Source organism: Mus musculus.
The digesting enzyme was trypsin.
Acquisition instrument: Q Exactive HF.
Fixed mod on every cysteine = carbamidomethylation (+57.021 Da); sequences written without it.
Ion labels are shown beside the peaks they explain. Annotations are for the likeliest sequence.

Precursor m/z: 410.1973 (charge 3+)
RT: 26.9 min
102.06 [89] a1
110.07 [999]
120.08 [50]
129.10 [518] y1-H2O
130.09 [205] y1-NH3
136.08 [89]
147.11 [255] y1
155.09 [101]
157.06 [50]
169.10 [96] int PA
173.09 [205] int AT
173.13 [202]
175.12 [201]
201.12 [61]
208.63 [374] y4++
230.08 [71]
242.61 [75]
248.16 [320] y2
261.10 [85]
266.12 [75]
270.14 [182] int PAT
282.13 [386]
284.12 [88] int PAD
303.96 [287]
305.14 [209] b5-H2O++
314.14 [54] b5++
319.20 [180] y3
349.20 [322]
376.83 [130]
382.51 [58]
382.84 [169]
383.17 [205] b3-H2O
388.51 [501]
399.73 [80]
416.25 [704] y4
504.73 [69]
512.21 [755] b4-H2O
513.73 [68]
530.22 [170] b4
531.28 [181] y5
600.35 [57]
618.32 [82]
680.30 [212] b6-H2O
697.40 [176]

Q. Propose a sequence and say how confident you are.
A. EDREPADPATK - high

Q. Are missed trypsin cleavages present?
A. The peptide has 1, after R3.

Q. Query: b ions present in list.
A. b4 and b5.